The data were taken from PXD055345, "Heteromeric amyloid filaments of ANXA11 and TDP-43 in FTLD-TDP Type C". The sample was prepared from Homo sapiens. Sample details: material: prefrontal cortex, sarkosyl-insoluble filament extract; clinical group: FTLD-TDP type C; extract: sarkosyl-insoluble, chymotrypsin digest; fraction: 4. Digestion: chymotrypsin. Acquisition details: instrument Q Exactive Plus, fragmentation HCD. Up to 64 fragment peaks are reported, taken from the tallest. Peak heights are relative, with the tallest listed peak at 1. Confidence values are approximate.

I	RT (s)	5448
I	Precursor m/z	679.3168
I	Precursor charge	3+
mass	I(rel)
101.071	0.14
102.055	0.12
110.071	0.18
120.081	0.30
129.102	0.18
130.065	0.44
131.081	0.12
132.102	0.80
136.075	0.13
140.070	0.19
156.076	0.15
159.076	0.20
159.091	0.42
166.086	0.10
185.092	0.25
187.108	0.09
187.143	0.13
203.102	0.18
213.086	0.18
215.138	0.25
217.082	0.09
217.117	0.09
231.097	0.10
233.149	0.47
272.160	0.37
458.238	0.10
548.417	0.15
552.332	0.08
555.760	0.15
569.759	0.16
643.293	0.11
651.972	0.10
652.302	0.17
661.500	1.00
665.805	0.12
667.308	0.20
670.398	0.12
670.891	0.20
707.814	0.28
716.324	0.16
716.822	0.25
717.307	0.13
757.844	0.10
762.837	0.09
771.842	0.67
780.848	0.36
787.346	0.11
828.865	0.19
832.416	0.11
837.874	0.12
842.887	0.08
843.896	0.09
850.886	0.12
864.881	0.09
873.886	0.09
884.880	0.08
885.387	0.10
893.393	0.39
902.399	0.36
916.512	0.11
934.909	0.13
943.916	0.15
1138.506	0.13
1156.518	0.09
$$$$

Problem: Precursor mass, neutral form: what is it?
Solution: Evaluating 3 × (m/z − 1.00728) gives 2034.929 Da.

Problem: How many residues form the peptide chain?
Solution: 17 residues long.

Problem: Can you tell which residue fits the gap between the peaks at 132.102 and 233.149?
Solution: Peak-to-peak difference 101.047; matches threonine (T), residue mass 101.048.

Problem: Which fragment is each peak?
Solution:
y1 +L: 132.102
y2 +T: 233.149
b2 +ET: 231.097
b10: 1156.518
b11++ +F: 652.302
b12++ +E: 716.822
b13++ +Q: 780.848
b14++ +W: 873.886
b15++ +G: 902.399
y2-H2O: 215.138
y3-H2O: 272.160
y4-H2O: 458.238
y6-NH3: 716.324
y14-H2O++: 843.896
b2-H2O: 213.086
b10-H2O: 1138.506
b10-H2O++: 569.759
b11-H2O++: 643.293
b12-H2O++: 707.814
b13-H2O++: 771.842
b14-H2O++: 864.881
b15-H2O++: 893.393
b16-H2O++: 943.916
a1: 102.055
a2: 203.102
internal GT-CO: 131.081
internal GT: 159.076
internal TD: 217.082
imm Q: 101.071
imm H: 110.071
imm F: 120.081
imm W: 159.091

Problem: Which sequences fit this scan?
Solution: ETTDESLRSHFEQWGTL
Certainty: 0.99
Also possible: nothing close

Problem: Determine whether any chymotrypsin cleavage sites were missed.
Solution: 3 altogether: after L7, F11 and W14.

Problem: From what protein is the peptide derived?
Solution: Heterogeneous nuclear ribonucleoprotein A1 (HNRNPA1, P09651), residues 24 to 40 (not unique: other genes encoding it, 2).

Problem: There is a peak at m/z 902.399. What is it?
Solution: m/z 902.399 is assigned as b15++, that is, the first 15 residues (ETTDESLRSHFEQWG), charge 2+.